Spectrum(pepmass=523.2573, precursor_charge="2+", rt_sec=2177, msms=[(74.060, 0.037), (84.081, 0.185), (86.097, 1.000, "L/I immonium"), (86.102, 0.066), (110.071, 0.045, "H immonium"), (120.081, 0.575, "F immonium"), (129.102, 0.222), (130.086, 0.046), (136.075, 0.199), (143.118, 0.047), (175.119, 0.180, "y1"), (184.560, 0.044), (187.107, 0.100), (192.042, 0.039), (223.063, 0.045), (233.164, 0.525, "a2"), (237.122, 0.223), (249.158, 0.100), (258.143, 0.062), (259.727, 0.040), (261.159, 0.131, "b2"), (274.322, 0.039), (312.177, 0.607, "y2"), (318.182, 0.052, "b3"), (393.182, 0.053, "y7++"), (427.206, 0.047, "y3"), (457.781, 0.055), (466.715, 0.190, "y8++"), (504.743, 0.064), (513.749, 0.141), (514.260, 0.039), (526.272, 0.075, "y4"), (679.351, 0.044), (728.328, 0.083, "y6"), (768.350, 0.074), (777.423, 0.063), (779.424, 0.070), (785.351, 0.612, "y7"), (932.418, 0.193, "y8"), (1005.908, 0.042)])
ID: IFGSDVDHR (secure, 99%)
Mods: none
Theoretical neutral mass: 1044.4989 Da
Matched intensity: 68%
Bonds covered: 7 of 8
Protein match: Methylase with RNA interaction domain (BATR1942_08940, A0ABM5LXW3)
Location: 256-264

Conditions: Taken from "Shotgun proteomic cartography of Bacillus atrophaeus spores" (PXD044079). The sample was prepared from Bacillus atrophaeus ATCC 9372. Shotgun proteomics was used to catalogue the proteome of Bacillus atrophaeus spores, a biological indicator used to test decontamination procedures. Four spore protein samples were analysed. Sample conditions: strain: ATCC 9372; material: spores; extract: SDS-PAGE single band, trypsin digest. Protease used: trypsin. The peptides were measured on Q Exactive HF.